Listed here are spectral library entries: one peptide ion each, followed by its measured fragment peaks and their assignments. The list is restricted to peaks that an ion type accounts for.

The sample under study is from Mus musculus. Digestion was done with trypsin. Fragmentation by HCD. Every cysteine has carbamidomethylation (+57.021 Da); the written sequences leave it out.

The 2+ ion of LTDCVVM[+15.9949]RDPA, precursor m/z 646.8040
133.0433 15 imm C(cam)
187.1081 100 y2
187.1444 69 a2
197.1288 16 b2-H2O
215.1394 55 b2
276.0652 17 internal DC
284.1245 18 y3-H2O
312.1556 17 b3-H2O
330.1662 17 b3
458.2357 34 y4
541.2741 25 y5-CH4SO
605.2722 51 y5
640.3422 56 y6-CH4SO
704.3406 95 y6
739.4107 28 y7-CH4SO
803.4091 47 y7
899.4420 29 y8-CH4SO
963.4395 36 y8
1014.4683 55 y9-CH4SO
1042.5006 30 b9-CH4SO
1078.4690 45 y9
1106.5013 26 b9
ID confidence: secure